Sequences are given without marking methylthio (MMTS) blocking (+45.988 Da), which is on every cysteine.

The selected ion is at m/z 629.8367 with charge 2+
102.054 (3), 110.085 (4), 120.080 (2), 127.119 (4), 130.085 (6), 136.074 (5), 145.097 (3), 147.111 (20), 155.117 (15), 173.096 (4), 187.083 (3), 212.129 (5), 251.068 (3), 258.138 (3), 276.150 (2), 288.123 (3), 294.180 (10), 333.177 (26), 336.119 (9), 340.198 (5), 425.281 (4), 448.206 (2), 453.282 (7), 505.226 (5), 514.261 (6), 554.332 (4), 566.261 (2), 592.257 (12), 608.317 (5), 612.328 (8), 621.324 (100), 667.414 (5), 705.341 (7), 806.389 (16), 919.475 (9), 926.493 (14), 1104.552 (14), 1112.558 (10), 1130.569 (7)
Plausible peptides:
#1 (+26.02)-KGQLTISGDGEK: 90%
Modified residues: an acetaldehyde adduct on the N-terminus | Calculated mass: 1257.6565 Da | Matched intensity: 75% | Bond coverage: 9 of 11 | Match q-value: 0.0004 | Protein: Apyrase-3 (apy-3, G4WZX9) | Position in protein: 68-79 | Organism: Heligmosomoides polygyrus | Order not shown by the fragments: G2-Q3, G10-E11
Fragment assignments:
ion	m/z
prec-NH3(2+)	621.324
y3	333.177
y1	147.111
y8	806.389
b1	155.117
b9	926.493
y11	1104.552
y6	592.257
b11	1112.558
y9	919.475
y7	705.341
b4	453.282
y1-NH3	130.085
b6	667.414
b3	340.198
y5	505.226
b5	554.332
imm(E)	102.054
y4	448.206

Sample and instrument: Source organism: Heligmosomoides polygyrus bakeri. The sample: material: excretory-secretory products; time: L4 stage (6 days post infection). The protein sample was treated with trypsin for digestion. Acquisition instrument: LTQ Orbitrap Elite.